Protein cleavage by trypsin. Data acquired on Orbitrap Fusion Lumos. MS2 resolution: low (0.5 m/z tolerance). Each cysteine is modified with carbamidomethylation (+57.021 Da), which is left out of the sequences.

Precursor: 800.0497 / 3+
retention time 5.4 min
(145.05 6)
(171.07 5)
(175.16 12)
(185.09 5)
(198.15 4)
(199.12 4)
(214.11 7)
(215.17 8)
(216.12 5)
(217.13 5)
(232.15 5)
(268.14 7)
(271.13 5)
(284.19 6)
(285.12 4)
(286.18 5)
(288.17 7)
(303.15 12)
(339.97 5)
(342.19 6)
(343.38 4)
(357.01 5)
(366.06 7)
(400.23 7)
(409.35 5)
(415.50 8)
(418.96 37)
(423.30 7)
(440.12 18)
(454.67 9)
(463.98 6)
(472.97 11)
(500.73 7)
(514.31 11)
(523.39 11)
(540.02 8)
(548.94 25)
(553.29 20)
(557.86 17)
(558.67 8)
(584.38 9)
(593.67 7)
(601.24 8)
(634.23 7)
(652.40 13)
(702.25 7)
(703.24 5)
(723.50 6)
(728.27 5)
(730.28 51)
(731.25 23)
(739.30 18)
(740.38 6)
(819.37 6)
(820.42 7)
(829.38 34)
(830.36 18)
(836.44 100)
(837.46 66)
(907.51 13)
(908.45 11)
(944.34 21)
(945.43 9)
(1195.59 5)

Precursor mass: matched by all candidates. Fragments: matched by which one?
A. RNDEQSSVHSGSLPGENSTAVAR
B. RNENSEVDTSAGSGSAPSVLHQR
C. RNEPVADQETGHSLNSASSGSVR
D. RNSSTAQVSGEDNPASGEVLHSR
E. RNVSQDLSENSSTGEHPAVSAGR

The answer is B. b and y ions matched: 8 for A, 25 for B, 4 for C, 5 for D and 6 for E.

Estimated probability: 99%
Explained peaks: 175.16 y1, 271.13 b2, 286.18 y2-17, 303.15 y2, 400.23 b3, 415.50 b7^2, 418.96 y7^2, 440.12 y3, 472.97 b8^2, 514.31 b4 or b9-18^2, 523.39 b9^2, 553.29 y4, 557.86 b10-18^2, 601.24 b5, 652.40 y5, 730.28 b6, 731.25 b6+i, 739.30 y6, 740.38 y6+i, 819.37 y7-17, 829.38 b7, 836.44 y7, 837.46 y7+i, 907.51 y8, 944.34 b8, 945.43 b8+i, 1195.59 y12